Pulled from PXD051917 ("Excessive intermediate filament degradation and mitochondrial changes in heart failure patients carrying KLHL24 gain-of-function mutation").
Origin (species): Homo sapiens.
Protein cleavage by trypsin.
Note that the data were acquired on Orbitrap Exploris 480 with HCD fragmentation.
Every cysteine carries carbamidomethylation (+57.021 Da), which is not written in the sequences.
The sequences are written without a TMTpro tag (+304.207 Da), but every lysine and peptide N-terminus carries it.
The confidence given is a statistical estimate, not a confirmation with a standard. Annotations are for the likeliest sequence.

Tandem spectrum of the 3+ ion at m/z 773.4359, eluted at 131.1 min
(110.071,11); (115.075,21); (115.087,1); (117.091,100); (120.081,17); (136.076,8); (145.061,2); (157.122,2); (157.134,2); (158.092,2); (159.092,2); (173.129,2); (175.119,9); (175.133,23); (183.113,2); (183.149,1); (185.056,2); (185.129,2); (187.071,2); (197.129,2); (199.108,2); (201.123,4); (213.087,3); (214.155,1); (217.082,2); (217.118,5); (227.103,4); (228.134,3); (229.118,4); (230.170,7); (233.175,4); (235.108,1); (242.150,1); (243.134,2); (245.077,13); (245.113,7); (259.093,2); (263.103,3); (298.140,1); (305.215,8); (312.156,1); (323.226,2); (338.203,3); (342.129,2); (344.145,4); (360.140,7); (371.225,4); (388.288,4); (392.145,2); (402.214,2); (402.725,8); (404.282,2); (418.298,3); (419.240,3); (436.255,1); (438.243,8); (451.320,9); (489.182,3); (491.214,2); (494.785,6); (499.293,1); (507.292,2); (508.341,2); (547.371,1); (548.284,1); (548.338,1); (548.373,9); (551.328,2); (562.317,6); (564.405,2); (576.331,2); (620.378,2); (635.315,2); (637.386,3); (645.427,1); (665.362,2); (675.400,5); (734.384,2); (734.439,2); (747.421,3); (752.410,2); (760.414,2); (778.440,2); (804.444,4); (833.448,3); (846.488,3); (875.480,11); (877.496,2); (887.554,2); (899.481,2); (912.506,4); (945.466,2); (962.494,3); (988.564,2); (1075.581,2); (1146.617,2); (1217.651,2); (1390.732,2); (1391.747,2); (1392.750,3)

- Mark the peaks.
  175.12 is y1 +R | 419.24 is y3 +PF | 548.28 is y4 +E | 635.32 is y5 +S | 734.38 is y6 +V | 833.45 is y7 +V | 962.49 is y8 +E | 1075.58 is y9 +L | 1146.62 is y10 +A | 1217.65 is y11 +A | 562.32 is b3 +GEA | 675.40 is b4 +I | 804.44 is b5 +E | 875.48 is b6 +A | 988.56 is b7 +I | 158.09 is y1-NH3 | 402.21 is y3-NH3 | 945.47 is y8-NH3 | 120.08 is imm. F | 305.22 is whole tag

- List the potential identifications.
  GEAIEAILAALEVVSEPFR, near certain, 99%

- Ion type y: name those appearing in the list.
  y1, y3, y4, y5, y6, y7, y8, y9, y10 and y11.

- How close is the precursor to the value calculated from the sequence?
  The calculated m/z comes out at 773.4357, for an error of +0.2 ppm.

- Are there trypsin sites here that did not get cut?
  There are none.